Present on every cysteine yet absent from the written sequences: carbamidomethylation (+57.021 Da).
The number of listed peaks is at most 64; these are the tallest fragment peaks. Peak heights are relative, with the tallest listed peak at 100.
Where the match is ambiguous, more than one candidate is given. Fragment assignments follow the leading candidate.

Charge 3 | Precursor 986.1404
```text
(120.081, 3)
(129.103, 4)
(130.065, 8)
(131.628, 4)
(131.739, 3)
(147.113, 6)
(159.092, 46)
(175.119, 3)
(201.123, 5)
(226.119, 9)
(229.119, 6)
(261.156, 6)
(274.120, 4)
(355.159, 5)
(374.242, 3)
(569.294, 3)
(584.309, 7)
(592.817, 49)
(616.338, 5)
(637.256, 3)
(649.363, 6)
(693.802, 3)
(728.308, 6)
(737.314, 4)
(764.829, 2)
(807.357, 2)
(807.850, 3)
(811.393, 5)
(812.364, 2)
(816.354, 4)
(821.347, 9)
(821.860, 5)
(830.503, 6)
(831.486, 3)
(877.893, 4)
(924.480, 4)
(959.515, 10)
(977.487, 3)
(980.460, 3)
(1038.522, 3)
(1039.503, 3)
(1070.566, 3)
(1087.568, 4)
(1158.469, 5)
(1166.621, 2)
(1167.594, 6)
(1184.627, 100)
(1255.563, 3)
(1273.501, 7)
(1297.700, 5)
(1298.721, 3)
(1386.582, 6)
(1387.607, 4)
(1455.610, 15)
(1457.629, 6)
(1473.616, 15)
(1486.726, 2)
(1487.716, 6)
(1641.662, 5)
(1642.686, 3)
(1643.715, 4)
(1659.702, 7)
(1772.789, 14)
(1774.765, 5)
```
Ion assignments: y_1+ (147.113), y_2+ (261.156), y_3+ (374.242), y_5+ (616.338), y_8+ (959.515), y_9+ (1087.568), y_10+ (1184.627), y_10++ (592.817), y_11+ (1297.700), y_11++ (649.363), b_2+ (229.119), b_11+ (1158.469), b_12+ (1273.501), b_12++ (637.256), b_13+ (1386.582), b_13++ (693.802), b_14+ (1473.616), b_14++ (737.314), b_15+ (1659.702), b_16+ (1772.789), y_1-H2O+ (129.103), y_9-NH3+ (1070.566), y_10-H2O+ (1166.621), y_10-NH3+ (1167.594), y_10-NH3++ (584.309), b_14-H2O+ (1455.610), b_14-H2O++ (728.308), b_15-H2O+ (1641.662), b_15-NH3+ (1642.686), b_15-H2O++ (821.347), b_16-H2O++ (877.893), a_2+ (201.123), precursor-NH3+++ (980.460), int PQ (226.119), int SW (274.120), int PQE (355.159), int PQETL (569.294), imm. W (159.092)
Proposed sequence: VEMGTSSHN[Deamidated]DVDLSWIPQETLNQINK [0.85]
Chemical formula: C126H198N34O46S | Calculated mass: 2955.3920 Da | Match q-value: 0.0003 | Protein's organism: Scophthalmus maximus | Neutral mass: 2955.399 Da

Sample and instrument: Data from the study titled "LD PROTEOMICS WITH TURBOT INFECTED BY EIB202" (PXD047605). Sample origin: Scophthalmus maximus. Turbot were injected intraperitoneally with PBS, live Edwardsiella piscicida EIB202, or inactivated EIB202 to test how immune stimulation changes the liver lipid droplet proteome. Liver lipid droplets were isolated 48 hours after injection and analysed by label-free quantitative proteomics. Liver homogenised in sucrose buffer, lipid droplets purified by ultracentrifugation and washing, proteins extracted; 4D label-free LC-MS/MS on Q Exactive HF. Enzyme used for proteolysis: trypsin. Peptides were fragmented with HCD and the spectra were recorded on Q Exactive HF.